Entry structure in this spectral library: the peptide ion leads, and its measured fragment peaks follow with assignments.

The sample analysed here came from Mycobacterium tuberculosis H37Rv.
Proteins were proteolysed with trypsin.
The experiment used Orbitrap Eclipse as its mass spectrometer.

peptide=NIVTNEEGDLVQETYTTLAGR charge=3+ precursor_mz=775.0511
> 110.071 11.4;
> 120.081 18.7;
> 130.065 12.4;
> 136.076 29.7 immonium Y;
> 155.081 11.8;
> 159.091 23.4;
> 173.092 15.7;
> 175.119 26.9 y1;
> 181.663 12.2;
> 185.165 13.8;
> 200.140 71.3 a2;
> 201.124 12.2 VT internal;
> 226.118 12.2;
> 228.134 35.1 b2;
> 231.098 14.6 ET internal;
> 232.140 11.7 y2;
> 256.129 10.5;
> 303.178 21.9 y3;
> 327.205 12.3 b3;
> 330.192 100.0;
> 341.147 19.8 QET-H2O internal;
> 359.157 11.4 QET internal;
> 373.151 15.1;
> 413.142 16.4;
> 416.265 12.4 y4;
> 457.254 21.1;
> 517.309 17.0 y5;
> 561.285 15.6 y10-H2O(2+);
> 571.245 13.8;
> 618.358 46.2 y6;
> 659.376 13.1;
> 686.280 10.5;
> 757.308 12.7;
> 781.422 41.7 y7;
> 882.469 38.7 y8;
> 972.429 19.6 b9;
> 1011.512 38.8 y9;
> 1121.561 12.1 y10-H2O;
> 1122.543 19.8 y10-NH3;
> 1139.572 45.1 y10
Certainty: 0.99